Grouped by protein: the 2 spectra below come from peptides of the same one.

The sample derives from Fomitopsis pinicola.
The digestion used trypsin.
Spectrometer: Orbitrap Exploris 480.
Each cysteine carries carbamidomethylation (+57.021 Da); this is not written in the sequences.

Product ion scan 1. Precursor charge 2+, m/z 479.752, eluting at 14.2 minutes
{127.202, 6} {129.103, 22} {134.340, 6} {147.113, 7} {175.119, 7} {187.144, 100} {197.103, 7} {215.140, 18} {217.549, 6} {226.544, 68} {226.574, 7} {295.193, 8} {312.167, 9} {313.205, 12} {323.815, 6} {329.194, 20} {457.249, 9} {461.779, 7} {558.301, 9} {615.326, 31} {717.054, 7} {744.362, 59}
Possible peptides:
1. TIEGTGAPGR - very high
Peak assignments:
m/z 187.144: a2
m/z 744.362: y8
m/z 615.326: y7
m/z 329.194: y3
m/z 215.140: b2
m/z 558.301: y6
m/z 457.249: y5
m/z 312.167: y3-NH3
m/z 175.119: y1

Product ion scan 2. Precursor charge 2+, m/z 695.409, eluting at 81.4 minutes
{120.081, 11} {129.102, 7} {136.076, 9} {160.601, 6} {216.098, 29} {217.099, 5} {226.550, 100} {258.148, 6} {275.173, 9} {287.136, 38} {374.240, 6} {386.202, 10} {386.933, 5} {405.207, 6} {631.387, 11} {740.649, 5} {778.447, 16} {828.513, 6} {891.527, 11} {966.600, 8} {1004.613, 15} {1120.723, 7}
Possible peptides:
1. TNAVLLFGSIVQK - very high
Peak assignments:
m/z 287.136: b3
m/z 216.098: b2
m/z 778.447: y7
m/z 1004.613: y9
m/z 120.081: F immonium
m/z 891.527: y8
m/z 631.387: y6
m/z 386.202: b4
m/z 275.173: y2
m/z 129.102: y1-H2O
m/z 374.240: y3
m/z 258.148: y2-NH3

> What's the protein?
TOG domain-containing protein (FOMPIDRAFT_128315, S8DZQ3, Fomitopsis schrenkii).